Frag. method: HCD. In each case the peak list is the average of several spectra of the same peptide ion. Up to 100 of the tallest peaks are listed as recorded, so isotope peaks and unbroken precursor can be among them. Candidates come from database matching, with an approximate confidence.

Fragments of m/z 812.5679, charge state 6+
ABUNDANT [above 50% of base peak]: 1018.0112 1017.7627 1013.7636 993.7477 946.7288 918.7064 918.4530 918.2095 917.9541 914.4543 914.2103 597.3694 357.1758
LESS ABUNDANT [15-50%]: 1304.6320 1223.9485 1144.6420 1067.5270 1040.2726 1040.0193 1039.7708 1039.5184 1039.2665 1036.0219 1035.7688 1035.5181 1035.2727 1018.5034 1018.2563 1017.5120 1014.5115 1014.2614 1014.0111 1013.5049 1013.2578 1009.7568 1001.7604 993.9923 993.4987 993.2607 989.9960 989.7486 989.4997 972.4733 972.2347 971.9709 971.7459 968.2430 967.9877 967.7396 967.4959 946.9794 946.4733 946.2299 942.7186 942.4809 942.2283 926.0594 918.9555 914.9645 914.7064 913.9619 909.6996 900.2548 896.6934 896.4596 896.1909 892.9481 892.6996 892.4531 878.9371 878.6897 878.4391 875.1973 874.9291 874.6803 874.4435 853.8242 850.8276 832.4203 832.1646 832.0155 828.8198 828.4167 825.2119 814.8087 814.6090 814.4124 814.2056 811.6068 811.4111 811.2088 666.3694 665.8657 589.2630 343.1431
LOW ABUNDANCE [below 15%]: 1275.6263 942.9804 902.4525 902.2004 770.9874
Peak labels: 597.3694 is y_6; 1144.6420 is y_10; 665.8657 is y_11^2 +W; 917.9541 is y_15^2; 967.4959 is y_16^2 +V; 357.1758 is b_3 +DIQ; 589.2630 is b_5 +MT; 666.3694 is y_11^2 M+1; 918.4530 is y_15^2 M+1; 918.9555 is y_15^2 M+2; 967.9877 is y_16^2 M+1
Shortlist:
#1 DIQMTQSPSTLSASVGDRVTITC(cam)SASSRVGYM(ox)HWYQQKPGKAPK | 0.25
#2 DIQM(ox)TQSPSTLSASVGDRVTITC(cam)SASSRVGYMHWYQQKPGKAPK | 0.20
#3 DIQMTQSPSTLSASVGDRVTITC(cam)SASSRVGYMH(ox)WYQQKPGKAPK | 0.05
The fragments leave the site open.